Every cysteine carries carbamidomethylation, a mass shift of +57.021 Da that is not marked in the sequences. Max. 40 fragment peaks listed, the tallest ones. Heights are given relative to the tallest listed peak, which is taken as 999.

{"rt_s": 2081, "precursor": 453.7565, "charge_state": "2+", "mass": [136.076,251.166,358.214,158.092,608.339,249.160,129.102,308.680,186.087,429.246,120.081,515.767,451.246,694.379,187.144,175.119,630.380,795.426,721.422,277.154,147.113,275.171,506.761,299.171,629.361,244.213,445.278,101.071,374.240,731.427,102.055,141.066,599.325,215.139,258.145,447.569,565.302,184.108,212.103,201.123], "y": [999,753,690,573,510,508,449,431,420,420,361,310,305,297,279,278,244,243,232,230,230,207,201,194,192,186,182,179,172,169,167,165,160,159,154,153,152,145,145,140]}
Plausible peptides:
- NAIYAVQK (confidence 99%)
Precursor mass error: +1.5 ppm
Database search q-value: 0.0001
Taxon: Entamoeba histolytica
Residues whose order the peaks leave open: N1-A2
Annotation: 101.07 imm Q, 129.10 y1-H2O, 136.08 imm Y, 147.11 y1, 158.09 a2, 186.09 b2, 258.15 y2-NH3, 275.17 y2, 299.17 b3, 374.24 y3, 445.28 y4, 608.34 y5, 721.42 y6

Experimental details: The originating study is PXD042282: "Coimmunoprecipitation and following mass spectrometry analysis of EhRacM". Species of origin: Entamoeba histolytica HM-1:IMSS. Sample details: strain: HM-1:IMSS; material: trophozoites; genotype: HA-EhRacM overexpression; treatment: DSP crosslinking; medium: BIS medium; extract: anti-HA co-immunoprecipitation eluate. Proteins were cut into peptides with trypsin. Acquisition instrument: Orbitrap Fusion Lumos.